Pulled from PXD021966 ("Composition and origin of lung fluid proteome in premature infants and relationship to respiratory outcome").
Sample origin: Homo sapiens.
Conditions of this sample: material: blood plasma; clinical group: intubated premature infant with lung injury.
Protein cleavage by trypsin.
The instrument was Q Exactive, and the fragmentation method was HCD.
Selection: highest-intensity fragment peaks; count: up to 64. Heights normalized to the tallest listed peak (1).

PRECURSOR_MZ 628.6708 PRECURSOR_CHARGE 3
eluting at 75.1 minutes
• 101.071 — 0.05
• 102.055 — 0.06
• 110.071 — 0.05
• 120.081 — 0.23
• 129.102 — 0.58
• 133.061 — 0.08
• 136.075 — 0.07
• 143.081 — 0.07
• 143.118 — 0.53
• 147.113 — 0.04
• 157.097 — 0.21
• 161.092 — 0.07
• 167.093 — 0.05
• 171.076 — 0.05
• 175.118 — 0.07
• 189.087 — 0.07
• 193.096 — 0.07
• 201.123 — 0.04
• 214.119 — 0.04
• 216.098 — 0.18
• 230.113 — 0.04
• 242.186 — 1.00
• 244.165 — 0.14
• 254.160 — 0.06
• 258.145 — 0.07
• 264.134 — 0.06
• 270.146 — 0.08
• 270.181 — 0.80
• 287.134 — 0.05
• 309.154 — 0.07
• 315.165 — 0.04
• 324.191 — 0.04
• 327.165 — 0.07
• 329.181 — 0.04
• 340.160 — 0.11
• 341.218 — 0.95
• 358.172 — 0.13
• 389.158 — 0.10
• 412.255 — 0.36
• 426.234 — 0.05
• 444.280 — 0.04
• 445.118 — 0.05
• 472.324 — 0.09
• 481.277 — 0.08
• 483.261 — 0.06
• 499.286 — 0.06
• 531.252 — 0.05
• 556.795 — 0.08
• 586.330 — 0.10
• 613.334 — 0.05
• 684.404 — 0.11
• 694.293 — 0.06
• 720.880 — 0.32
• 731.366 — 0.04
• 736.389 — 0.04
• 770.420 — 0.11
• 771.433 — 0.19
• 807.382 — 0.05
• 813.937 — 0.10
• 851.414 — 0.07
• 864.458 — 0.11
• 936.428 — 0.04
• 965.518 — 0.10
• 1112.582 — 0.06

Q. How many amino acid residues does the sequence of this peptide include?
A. 17 residues long.

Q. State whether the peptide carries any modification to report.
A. Yes, it has carbamidomethylation on H10.

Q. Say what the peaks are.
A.
  101.071 imm Q
  110.071 imm H
  120.081 imm F
  129.102 a2
  157.097 b2
  175.118 y1
  258.145 b3
  315.165 internal-VSQ
  327.165 b4-H2O
  329.181 internal-SQI
  426.234 b5-H2O
  472.324 y4
  483.261 y8^2
  556.795 y9^2
  613.334 y10^2
  684.404 y6
  720.880 y12^2
  770.420 y13^2
  771.433 y7
  813.937 y14^2
  864.458 y15^2
  965.518 y8
  1112.582 y9

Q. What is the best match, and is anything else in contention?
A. GVTSVSQIFH[+57.0215]SPDLAIR
Reliability: 90%

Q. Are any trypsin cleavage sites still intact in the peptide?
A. It has none.

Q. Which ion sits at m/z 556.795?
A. Peak m/z 556.795 -> y9^2: the last 9 residues (FHSPDLAIR), charge 2+.